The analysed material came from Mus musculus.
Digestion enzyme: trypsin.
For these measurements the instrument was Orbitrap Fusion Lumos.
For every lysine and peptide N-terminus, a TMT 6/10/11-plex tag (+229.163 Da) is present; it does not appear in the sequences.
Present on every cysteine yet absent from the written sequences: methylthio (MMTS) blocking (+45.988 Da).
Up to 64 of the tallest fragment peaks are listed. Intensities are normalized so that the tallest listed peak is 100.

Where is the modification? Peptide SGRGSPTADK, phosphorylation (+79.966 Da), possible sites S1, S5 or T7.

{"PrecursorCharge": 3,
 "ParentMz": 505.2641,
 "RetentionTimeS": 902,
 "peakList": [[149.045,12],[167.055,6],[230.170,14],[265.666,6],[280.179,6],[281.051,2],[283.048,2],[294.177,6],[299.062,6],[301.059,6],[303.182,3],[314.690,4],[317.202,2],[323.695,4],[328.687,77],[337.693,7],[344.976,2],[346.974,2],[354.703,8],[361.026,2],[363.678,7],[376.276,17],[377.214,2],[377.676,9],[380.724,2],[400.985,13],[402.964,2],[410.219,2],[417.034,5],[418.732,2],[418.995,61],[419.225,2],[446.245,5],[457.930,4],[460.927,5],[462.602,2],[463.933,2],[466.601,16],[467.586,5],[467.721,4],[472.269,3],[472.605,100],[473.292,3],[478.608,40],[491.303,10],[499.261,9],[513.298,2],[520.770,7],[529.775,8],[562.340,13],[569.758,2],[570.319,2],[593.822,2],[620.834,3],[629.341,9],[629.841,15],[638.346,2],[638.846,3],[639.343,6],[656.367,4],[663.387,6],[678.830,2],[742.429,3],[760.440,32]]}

When tested against b5++ at 377.676, y4 at 663.387 and y5 at 760.440, the placement at S5 holds and the placement at T7 does not. Supporting ion data: b3++ at 265.666, b4++ at 294.177 and b1 at 317.202. Fit: S5, not S1. The modified site is S5, giving SGRGS(ph)PTADK.

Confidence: 0.99
Ions assigned: y1 at 376.276; y2 at 491.303; y3 at 562.340; y4 at 663.387; y5 at 760.440; y5++ at 380.724; b1 at 317.202; b3++ at 265.666; b4++ at 294.177; b5++ at 377.676; b9++ at 569.758; y2-H2O at 473.292; y5-H2O at 742.429; b3-NH3 at 513.298; b4-NH3 at 570.319; b5-H3PO4 at 656.367; b5-H3PO4++ at 328.687; b6-H3PO4++ at 377.214; b7-H2O++ at 467.721; b9-H3PO4++ at 520.770; parent-H3PO4+++ at 472.605; parent-H2O+++ at 499.261; intact tag at 230.170